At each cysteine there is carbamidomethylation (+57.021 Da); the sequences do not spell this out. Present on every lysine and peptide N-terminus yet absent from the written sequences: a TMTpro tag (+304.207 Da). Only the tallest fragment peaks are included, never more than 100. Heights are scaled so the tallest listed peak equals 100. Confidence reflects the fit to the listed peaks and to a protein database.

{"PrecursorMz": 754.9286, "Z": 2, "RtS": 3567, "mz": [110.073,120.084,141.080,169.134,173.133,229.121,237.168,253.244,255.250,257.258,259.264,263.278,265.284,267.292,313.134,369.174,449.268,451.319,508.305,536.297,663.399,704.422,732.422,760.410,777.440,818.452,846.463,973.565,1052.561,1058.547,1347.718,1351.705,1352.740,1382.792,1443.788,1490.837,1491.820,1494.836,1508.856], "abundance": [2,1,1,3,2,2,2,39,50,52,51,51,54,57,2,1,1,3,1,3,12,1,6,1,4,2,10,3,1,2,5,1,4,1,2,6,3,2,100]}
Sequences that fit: {"GSSPVNPDK": 0.90}
PTMs: only the fixed ones
Theoretical neutral mass: 1507.8492 Da
Mass error: -4.3 ppm
Intensity explained: 27%
Cleavages seen: 5 of 8
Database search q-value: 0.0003
From protein: procollagen-lysine 5-dioxygenase (A0A8C2MCH2)
Position in protein: 34-42
Organism: Cricetulus griseus
Observed mass: 1507.843 Da
Order taken from the database: G1-S2, P4-V5, P7-D8
Peak identities: p 1508.86, y3 663.40, b6 846.46, b5 732.42, y4 777.44, b3 536.30, y6 973.57, y1 451.32, b8 1058.55, b2 449.27, a3 508.31, a5 704.42, y4-NH3 760.41

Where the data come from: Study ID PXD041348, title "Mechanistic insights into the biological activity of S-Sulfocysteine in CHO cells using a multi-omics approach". Organism(s): Cricetulus griseus. Conditions of this sample: run type: fraction series; strain: CHO-K1 GS; material: cells; extract: tryptic peptides, high pH reversed-phase fraction; fraction: fraction 3. Digestion of the proteins employed trypsin. Which instrument? timsTOF Pro.